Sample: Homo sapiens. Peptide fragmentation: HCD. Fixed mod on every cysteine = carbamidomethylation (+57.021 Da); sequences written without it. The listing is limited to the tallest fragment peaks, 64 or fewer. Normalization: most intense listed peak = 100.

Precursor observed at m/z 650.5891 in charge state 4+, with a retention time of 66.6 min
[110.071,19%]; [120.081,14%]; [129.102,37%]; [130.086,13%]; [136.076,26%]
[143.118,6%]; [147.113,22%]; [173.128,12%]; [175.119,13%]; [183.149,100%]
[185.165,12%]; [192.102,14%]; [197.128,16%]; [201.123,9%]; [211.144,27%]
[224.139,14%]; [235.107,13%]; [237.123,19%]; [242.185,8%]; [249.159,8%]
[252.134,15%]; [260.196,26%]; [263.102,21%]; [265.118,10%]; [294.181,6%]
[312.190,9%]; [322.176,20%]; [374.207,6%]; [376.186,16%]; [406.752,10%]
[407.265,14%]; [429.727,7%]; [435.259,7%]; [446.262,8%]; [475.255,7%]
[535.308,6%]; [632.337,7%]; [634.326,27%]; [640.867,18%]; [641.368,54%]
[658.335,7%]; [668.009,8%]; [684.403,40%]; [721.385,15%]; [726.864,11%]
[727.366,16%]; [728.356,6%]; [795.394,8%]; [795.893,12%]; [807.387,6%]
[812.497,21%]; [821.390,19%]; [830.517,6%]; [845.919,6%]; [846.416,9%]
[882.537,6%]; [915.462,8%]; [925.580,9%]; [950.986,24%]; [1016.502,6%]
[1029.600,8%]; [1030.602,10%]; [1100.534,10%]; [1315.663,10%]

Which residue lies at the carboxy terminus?
K = lysine.

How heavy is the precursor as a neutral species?
2598.327 Da [(m/z − 1.00728) × 4].

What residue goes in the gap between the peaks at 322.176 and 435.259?
The step is 113.083; leucine or isoleucine (L/I) has residue mass 113.084 and matches it.

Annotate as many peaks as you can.
y1 +K at 147.113; y2 +I at 260.196; y4 +GE at 446.262; y6 +FQ at 721.385; y7++ +H at 429.727; y8 +G at 915.462; y12 at 1315.663; y12++ at 658.335; y13++ +H at 726.864; y14++ +H at 795.394; y15++ +T at 845.919; y17++ +PL at 950.986; y17+++ at 634.326; y18+++ +T at 668.009; b3 +[Gln->pyro-Glu]-QLP at 322.176; b4 +I at 435.259; y1-H2O at 129.102; y1-NH3 at 130.086; y2-H2O at 242.185; a2 at 197.128; a3 at 294.181; a4 at 407.265; internal TPL at 312.190; internal PIY at 374.207; internal PIYT at 475.255; imm. H at 110.071; imm. F at 120.081; imm. Y at 136.076; y13++ M+1 at 727.366; y14++ M+1 at 795.893; y15++ M+1 at 846.416

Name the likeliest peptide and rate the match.
1. [Gln->pyro-Glu]-QLPIYTPLTHHGELTGHFQGEIK: 99%

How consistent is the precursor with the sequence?
The calculated value is m/z 650.5880, and the resulting error is +1.6 ppm.

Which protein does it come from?
Phosphatidylinositol 3,4,5-trisphosphate 5-phosphatase 1 (INPP5D, Q92835), residues 830 to 852.

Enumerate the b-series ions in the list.
b3 and b4.